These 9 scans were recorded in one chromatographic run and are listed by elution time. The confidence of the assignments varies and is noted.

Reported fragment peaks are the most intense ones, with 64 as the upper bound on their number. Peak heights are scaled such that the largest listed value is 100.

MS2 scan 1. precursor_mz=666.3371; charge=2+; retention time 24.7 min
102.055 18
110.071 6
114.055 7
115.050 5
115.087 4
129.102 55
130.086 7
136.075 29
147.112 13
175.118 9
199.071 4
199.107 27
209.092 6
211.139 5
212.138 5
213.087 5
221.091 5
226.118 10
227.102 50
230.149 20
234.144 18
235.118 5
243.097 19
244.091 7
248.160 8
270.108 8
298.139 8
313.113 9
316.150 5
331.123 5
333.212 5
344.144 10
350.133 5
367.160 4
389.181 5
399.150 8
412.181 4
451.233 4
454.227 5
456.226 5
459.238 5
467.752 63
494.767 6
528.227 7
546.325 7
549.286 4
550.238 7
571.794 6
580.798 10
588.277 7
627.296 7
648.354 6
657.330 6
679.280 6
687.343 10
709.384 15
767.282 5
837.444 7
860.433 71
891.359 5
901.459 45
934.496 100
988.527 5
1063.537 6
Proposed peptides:
1) GGESVPLDEQATK selected as M+1 (confidence 80%)
Fragment annotation: 102.055 is immonium E | 115.050 is b2 | 129.102 is y1-H2O | 130.086 is y1-NH3 | 147.112 is y1 | 230.149 is y2-H2O | 244.091 is b3 | 248.160 is y2 | 313.113 is b4-H2O | 331.123 is b4 | 412.181 is b5-H2O | 451.233 is y8(2+) | 901.459 is y8

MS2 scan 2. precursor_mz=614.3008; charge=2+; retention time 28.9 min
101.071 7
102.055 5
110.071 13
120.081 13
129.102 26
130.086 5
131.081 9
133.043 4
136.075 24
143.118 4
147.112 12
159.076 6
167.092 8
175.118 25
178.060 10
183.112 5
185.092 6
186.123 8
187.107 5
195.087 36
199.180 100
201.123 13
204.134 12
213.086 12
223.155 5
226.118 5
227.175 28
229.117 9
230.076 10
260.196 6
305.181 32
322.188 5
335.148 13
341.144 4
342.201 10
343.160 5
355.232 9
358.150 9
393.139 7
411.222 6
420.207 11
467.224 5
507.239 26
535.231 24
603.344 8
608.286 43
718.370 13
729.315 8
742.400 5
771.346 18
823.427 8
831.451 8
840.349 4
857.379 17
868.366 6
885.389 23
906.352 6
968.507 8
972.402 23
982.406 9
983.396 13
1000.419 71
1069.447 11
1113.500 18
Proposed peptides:
1) LLDNYTSDTGK selected as M+1 (confidence 99%)
Fragment annotation: 129.102 is y1-H2O | 130.086 is y1-NH3 | 131.081 is int. TG-CO | 136.075 is immonium Y | 147.112 is y1 | 159.076 is int. TG | 186.123 is y2-H2O | 187.107 is y2-NH3 | 199.180 is a2 | 201.123 is int. LD-CO | 204.134 is y2 | 227.175 is b2 | 229.117 is int. LD | 230.076 is int. DN | 305.181 is y3 | 342.201 is b3 | 343.160 is int. LDN | 393.139 is int. DNY | 420.207 is y4 | 507.239 is y5 | 608.286 is y6 | 771.346 is y7 | 868.366 is y8-NH3 | 885.389 is y8 | 982.406 is y9-H2O | 983.396 is y9-NH3 | 1000.419 is y9 | 1113.500 is y10

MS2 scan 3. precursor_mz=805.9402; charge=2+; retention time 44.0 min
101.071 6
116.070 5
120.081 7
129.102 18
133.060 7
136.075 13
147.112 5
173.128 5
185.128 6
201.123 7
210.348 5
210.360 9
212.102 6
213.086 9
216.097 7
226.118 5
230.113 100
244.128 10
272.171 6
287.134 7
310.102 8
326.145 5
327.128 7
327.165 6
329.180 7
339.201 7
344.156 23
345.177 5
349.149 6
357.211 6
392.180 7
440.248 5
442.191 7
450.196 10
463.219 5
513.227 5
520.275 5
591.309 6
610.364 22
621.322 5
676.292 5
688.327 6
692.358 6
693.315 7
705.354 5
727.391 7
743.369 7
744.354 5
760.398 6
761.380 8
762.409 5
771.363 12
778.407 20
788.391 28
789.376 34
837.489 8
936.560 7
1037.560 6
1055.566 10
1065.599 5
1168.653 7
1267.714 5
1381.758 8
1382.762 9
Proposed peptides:
1) ALKEEGVQTVLVNPN (confidence 99%)
Fragment annotation: 101.071 is immonium Q | 133.060 is y1 | 185.128 is b2 | 212.102 is y2-H2O | 213.086 is y2-NH3 | 230.113 is y2 | 326.145 is y3-H2O | 327.128 is y3-NH3 | 329.180 is int. VQT | 344.156 is y3 | 705.354 is y13-NH3(2+) | 727.391 is b7 | 1037.560 is b10-H2O | 1055.566 is b10 | 1168.653 is b11 | 1267.714 is b12 | 1381.758 is b13 | 1382.762 is b13 iso1

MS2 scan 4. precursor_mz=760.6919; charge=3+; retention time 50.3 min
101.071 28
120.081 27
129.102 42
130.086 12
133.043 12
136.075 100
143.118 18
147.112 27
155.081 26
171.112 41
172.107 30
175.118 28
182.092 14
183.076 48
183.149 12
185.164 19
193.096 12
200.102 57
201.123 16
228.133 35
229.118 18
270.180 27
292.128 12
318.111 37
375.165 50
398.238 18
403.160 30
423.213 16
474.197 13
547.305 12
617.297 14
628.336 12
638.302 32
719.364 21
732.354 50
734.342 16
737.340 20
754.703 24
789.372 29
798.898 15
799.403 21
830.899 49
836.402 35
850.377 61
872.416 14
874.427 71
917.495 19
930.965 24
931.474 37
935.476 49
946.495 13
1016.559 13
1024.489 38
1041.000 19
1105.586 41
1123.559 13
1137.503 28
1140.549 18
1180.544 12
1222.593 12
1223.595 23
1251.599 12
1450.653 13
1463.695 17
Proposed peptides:
1) AQN[Deamidated]GFTPLYM[Oxidation]AAQEGHSDVVK (confidence 80%)
Fragment annotation: 101.071 is immonium Q | 120.081 is immonium F | 129.102 is y1-H2O | 130.086 is y1-NH3 | 136.075 is immonium Y | 147.112 is y1 | 172.107 is a2 | 182.092 is b2-H2O | 183.076 is b2-NH3 | 200.102 is b2 | 547.305 is y5 | 798.898 is y15-CH4SO(2+) | 799.403 is y15-CH4SO(2+) iso1 | 830.899 is y15(2+) | 872.416 is y16-H2O(2+) | 1140.549 is y11 | 1223.595 is y12-CH4SO | 1450.653 is y13

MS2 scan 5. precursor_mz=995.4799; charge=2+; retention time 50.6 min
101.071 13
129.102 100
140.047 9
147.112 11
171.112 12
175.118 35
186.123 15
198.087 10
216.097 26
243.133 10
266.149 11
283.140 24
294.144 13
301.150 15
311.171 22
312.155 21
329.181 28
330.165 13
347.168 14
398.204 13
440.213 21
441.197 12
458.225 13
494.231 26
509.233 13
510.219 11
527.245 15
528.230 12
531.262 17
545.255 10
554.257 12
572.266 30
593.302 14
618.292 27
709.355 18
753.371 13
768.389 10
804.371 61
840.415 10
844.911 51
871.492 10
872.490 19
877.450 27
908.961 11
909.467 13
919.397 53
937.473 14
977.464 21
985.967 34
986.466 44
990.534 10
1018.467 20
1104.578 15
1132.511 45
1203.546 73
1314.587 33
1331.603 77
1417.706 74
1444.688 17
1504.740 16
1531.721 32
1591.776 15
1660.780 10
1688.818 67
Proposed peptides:
1) QSLESIQANVDWSNQNR selected as M+1 (confidence 99%)
Fragment annotation: 101.071 is a1 | 175.118 is y1 | 198.087 is b2-H2O | 216.097 is b2 | 243.133 is int. LE | 311.171 is b3-H2O | 312.155 is b3-NH3 | 329.181 is b3 | 330.165 is int. SLE | 440.213 is b4-H2O | 441.197 is b4-NH3 | 458.225 is b4 | 527.245 is b5-H2O | 528.230 is b5-NH3 | 531.262 is y4 | 545.255 is b5 | 618.292 is y5 | 768.389 is b7-H2O | 804.371 is y6 | 840.415 is b8-NH3 | 919.397 is y7 | 985.967 is precursor-H2O(2+) | 986.466 is precursor-NH3(2+) | 1018.467 is y8 | 1132.511 is y9 | 1203.546 is y10 | 1314.587 is y11-NH3 | 1331.603 is y11 | 1444.688 is y12 | 1531.721 is y13

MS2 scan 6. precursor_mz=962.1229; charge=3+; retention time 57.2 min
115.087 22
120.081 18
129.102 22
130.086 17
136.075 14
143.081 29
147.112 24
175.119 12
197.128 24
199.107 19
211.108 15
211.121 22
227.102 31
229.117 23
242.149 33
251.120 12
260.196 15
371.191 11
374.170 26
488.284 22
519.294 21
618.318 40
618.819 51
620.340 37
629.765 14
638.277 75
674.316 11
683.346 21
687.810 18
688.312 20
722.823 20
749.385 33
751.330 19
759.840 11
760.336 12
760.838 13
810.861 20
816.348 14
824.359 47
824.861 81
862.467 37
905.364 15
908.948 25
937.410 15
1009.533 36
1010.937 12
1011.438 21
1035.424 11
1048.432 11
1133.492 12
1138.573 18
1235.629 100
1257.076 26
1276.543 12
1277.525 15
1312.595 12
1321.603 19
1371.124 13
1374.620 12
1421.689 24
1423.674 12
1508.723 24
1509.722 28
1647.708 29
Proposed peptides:
1) AAVENQC[Carbamidomethyl]HHLDVSGEPEFLETMQLK selected as M+2 (confidence 99%)
Fragment annotation: 115.087 is a2 | 120.081 is immonium F | 129.102 is y1-H2O | 130.086 is y1-NH3 | 143.081 is b2 | 147.112 is y1 | 199.107 is int. EP-CO | 211.108 is int. VE-H2O | 227.102 is int. EP | 229.117 is int. VE | 242.149 is b3 | 260.196 is y2 | 371.191 is b4 | 374.170 is int. PEF | 519.294 is y4 | 618.318 is y10(2+) | 618.819 is y10(2+) iso1 | 620.340 is y5 | 629.765 is b11-NH3(2+) | 638.277 is b11(2+) | 687.810 is b12(2+) | 688.312 is b12(2+) iso1 | 749.385 is y6 | 751.330 is b14-NH3(2+) | 759.840 is b14(2+) | 760.336 is b14(2+) iso1 | 760.838 is b14(2+) iso2 | 824.359 is b15(2+) | 824.861 is b15(2+) iso1 | 862.467 is y7 | 937.410 is b17(2+) | 1009.533 is y8 | 1010.937 is b18(2+) | 1011.438 is b18(2+) iso1 | 1138.573 is y9 | 1235.629 is y10 | 1312.595 is y22-NH3(2+) | 1374.620 is b12 | 1421.689 is y12 | 1508.723 is y13 | 1509.722 is y13 iso1 | 1647.708 is b15

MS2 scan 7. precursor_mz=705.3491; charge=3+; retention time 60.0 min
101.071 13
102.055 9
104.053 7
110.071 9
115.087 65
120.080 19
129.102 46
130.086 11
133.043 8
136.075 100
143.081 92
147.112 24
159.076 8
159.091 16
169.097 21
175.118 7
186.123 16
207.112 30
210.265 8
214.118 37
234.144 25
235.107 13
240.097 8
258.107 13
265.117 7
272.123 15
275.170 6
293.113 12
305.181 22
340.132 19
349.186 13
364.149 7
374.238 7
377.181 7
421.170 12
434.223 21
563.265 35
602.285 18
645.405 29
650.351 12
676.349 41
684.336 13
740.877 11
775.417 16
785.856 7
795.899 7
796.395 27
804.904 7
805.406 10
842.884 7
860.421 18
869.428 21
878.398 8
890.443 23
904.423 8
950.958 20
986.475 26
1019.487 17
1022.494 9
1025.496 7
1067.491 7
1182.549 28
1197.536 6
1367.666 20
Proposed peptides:
1) AAAYEQLGQFEEVIEEASK selected as M+2 (confidence 98%)
Fragment annotation: 101.071 is immonium Q | 102.055 is immonium E | 115.087 is a2 | 120.080 is immonium F | 129.102 is y1-H2O | 130.086 is y1-NH3 | 136.075 is immonium Y | 143.081 is b2 | 147.112 is y1 | 159.076 is int. AS | 186.123 is a3 | 207.112 is int. AY-CO | 214.118 is b3 | 234.144 is y2 | 235.107 is int. AY | 240.097 is int. EQ-H2O | 258.107 is int. EQ | 265.117 is int. YE-CO | 293.113 is int. YE | 305.181 is y3 | 349.186 is a4 | 364.149 is int. AYE | 377.181 is b4 | 421.170 is int. YEQ | 434.223 is y4 | 563.265 is y5 | 676.349 is y6 | 775.417 is y7

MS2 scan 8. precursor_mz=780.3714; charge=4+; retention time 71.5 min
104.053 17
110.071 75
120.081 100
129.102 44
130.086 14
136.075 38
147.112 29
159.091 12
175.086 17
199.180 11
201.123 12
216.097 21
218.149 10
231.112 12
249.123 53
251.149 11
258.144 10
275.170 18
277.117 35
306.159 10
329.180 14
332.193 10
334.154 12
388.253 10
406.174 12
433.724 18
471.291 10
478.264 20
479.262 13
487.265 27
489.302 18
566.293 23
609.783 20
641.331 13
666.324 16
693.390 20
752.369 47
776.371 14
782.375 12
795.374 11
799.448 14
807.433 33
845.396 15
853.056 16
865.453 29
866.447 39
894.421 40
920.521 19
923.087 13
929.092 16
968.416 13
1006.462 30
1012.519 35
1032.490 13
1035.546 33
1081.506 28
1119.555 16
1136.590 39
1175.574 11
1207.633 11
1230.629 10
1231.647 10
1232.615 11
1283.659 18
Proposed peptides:
1) KMDEYVAMLHLP[Oxidation]TFDAHLTEPSDDQAK (confidence 15%)
2) KMDEYVAMLHLPTFDAHLTEP[Oxidation]SDDQAK (confidence 15%)
3) KMDEYVAMLHLPTFDAH[Oxidation]LTEPSDDQAK (confidence 10%)
The fragments leave the site open.
Fragment annotation, assuming the first: 104.053 is immonium M | 110.071 is immonium H | 120.081 is immonium F | 129.102 is y1-H2O | 130.086 is y1-NH3 | 136.075 is immonium Y | 147.112 is y1 | 201.123 is y2-NH3 | 218.149 is y2 | 329.180 is y3-NH3 | 609.783 is b10(2+) | 666.324 is b11(2+) | 968.416 is b8 | 1081.506 is b9

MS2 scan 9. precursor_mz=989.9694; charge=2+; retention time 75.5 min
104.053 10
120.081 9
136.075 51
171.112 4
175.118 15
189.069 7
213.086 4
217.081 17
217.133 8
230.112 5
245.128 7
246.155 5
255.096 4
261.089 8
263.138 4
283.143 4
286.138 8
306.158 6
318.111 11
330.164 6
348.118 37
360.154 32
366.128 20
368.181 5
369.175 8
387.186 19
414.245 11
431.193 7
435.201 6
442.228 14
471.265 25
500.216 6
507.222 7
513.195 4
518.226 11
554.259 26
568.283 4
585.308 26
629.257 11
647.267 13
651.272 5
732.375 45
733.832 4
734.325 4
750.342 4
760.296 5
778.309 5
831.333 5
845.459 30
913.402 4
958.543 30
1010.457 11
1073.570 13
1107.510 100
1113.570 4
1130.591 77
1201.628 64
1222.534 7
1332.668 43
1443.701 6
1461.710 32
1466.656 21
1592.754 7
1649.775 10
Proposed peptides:
1) TDLGMEMAGDLLFNGPAAR (confidence 99%)
Fragment annotation: 104.053 is immonium M | 120.081 is immonium F | 171.112 is int. LG | 175.118 is y1 | 189.069 is int. GM | 217.081 is b2 | 246.155 is y2 | 261.089 is int. ME | 286.138 is int. DLG | 318.111 is int. GME | 330.164 is b3 | 369.175 is b4-H2O | 387.186 is b4 | 414.245 is y4 | 431.193 is int. LGME | 471.265 is y5 | 500.216 is b5-H2O | 518.226 is b5 | 568.283 is y6-NH3 | 585.308 is y6 | 629.257 is b6-H2O | 647.267 is b6 | 732.375 is y7 | 760.296 is b7-H2O | 778.309 is b7 | 831.333 is b8-H2O | 845.459 is y8 | 958.543 is y9 | 1073.570 is y10 | 1113.570 is y11-NH3 | 1130.591 is y11 | 1201.628 is y12 | 1332.668 is y13 | 1443.701 is y14-H2O | 1461.710 is y14 | 1592.754 is y15 | 1649.775 is y16

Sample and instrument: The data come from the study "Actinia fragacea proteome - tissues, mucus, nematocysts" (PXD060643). Material from Actinia fragacea was analysed. Sample conditions: material: nematocysts; extract: SDT buffer protein extract, trypsin digest. Proteolysis was carried out with trypsin. For these measurements the instrument was Q Exactive HF.